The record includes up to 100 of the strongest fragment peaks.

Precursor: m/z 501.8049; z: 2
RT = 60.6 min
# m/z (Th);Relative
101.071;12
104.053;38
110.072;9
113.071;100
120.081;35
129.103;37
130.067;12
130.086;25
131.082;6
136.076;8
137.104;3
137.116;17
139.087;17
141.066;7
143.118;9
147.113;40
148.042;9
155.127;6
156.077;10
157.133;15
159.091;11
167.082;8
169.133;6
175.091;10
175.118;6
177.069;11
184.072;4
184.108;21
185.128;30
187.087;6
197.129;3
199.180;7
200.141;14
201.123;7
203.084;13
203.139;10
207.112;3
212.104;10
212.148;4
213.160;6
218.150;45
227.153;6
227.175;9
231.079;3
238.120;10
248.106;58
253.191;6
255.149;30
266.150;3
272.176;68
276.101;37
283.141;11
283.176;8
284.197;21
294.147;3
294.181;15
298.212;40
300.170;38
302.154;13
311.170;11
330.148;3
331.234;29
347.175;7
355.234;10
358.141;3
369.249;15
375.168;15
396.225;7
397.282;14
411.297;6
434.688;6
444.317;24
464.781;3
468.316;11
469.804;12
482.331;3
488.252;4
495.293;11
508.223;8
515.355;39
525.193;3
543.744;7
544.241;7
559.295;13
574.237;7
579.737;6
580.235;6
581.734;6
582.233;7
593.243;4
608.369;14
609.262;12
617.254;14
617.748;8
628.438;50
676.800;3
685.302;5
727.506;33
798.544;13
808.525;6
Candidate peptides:
1. (+57.02)-M(+15.99)AVLALLAK (90%)
PTMs: carbamidomethylation on the N-terminus and oxidation on M1; Theoretical neutral mass: 1001.5943 Da; Precursor error: +0.9 ppm; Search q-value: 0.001; Protein match: DNA-dependent protein kinase catalytic subunit (PRKDC, P78527); Protein's organism: Homo sapiens; Stretches of unproven order: none
Labelled peaks: 147.113 = y(1) +K | 218.150 = y(2) +A | 331.234 = y(3) +L | 444.317 = y(4) +L | 515.355 = y(5) +A | 628.438 = y(6) +L | 727.506 = y(7) +V | 798.544 = y(8) +A | 276.101 = b(2) +(+57.02)-M(+15.99)A | 375.168 = b(3) +V | 488.252 = b(4) +L | 559.295 = b(5) +A | 129.103 = y(1)-18 | 130.086 = y(1)-17 | 200.141 = y(2)-18 | 201.123 = y(2)-17 | 212.104 = b(2)-64 | 311.170 = b(3)-64 | 495.293 = b(5)-64 | 177.069 = a(1) | 248.106 = a(2) | 347.175 = a(3) | 469.804 = precursor-64(2+) | 284.197 = internal AVL | 298.212 = internal LAL | 355.234 = internal AVLA | 369.249 = internal ALLA | 397.282 = internal VLAL | 411.297 = internal LALL | 104.053 = Imm-M

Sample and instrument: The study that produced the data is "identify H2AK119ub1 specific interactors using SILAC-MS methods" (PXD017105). The sample was taken from Homo sapiens. Sample conditions: strain: HEK293T; material: nuclear extract pull-down; extract: mononucleosome pull-down, in-gel digest; bait: H2AK119ub1 mononucleosome and unmodified H2A mononucleosome mixed. The protease here was trypsin. Instrument: Q Exactive; fragmentation: HCD.